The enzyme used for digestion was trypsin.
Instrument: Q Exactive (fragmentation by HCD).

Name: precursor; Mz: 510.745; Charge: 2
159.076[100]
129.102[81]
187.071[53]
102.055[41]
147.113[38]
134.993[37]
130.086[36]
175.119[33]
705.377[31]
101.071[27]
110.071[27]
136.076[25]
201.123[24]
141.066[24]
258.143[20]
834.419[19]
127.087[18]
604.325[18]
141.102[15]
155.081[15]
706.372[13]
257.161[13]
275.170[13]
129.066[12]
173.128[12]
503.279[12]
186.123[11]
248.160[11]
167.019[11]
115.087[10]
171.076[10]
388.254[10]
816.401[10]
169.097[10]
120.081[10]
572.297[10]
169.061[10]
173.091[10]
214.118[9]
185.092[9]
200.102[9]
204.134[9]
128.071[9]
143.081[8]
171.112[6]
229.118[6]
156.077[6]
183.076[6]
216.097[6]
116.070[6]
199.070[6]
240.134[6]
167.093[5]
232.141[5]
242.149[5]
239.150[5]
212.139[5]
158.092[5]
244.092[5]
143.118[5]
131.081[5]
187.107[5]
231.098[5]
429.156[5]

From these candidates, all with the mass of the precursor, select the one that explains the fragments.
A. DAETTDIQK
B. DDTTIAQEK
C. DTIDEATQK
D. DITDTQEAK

Best fit: A
The counts of b and y ions that match are 8 for A, 1 for B, 2 for C and 2 for D.

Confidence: 99%
Peak identities: 147.113 [y1], 275.170 [y2], 388.254 [y3], 503.279 [y4], 604.325 [y5], 705.377 [y6], 834.419 [y7], 187.071 [b2], 129.102 [y1-H2O], 130.086 [y1-NH3], 257.161 [y2-H2O], 258.143 [y2-NH3], 816.401 [y7-H2O], 169.061 [b2-H2O], 159.076 [a2], 101.071 [imm. Q], 102.055 [imm. E]